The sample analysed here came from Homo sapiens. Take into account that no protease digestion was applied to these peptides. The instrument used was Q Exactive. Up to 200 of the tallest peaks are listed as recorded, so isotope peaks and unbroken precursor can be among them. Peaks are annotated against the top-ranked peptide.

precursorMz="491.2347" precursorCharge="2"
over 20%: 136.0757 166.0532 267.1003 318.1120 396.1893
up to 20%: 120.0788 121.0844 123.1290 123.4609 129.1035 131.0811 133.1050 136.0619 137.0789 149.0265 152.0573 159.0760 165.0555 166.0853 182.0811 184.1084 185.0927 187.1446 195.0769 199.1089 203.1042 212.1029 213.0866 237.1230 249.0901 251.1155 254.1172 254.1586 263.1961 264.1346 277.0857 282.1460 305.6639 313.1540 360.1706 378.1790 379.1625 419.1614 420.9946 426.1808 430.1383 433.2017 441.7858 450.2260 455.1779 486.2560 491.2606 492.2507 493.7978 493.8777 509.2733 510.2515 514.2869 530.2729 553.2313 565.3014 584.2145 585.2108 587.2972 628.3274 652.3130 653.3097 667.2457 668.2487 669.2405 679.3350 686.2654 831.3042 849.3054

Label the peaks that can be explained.
166.0532  y1
184.1084  a2
195.0769  b2-NH3
203.1042  y2-CH4SO
212.1029  b2
249.0901  y2-H2O
267.1003  y2
313.1540  b3
396.1893  b4-H2O
455.1779  y4
509.2733  b5-H2O
510.2515  b5-NH3
514.2869  int(PTTIT)
628.3274  b6

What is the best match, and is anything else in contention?
NPTTITSTM[Oxidation] [99%]

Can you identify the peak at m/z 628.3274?
The m/z 628.3274 peak is b6, meaning the first 6 residues (NPTTIT), charge 1+.